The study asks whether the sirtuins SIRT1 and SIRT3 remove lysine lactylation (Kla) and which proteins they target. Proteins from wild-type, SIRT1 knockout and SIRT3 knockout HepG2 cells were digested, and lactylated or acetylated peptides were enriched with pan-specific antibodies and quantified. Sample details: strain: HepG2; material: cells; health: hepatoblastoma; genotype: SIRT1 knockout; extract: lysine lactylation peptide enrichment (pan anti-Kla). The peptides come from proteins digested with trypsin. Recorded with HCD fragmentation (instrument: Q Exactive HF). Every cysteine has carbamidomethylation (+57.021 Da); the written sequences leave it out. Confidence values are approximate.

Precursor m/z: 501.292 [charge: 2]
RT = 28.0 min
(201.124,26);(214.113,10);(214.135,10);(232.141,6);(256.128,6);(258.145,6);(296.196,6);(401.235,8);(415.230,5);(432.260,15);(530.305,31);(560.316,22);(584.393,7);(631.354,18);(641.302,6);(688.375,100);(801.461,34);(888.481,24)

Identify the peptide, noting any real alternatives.
LSLGAQK(lac)GR
Confidence: 0.90
Alternative assignments: none found

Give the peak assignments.
232.141 [y2] | 432.260 [y3] | 560.316 [y4] | 631.354 [y5] | 688.375 [y6] | 801.461 [y7] | 401.235 [y7++] | 201.124 [b2] | 415.230 [y3-NH3] | 296.196 [b3-H2O] | 258.145 [K(lac)G internal]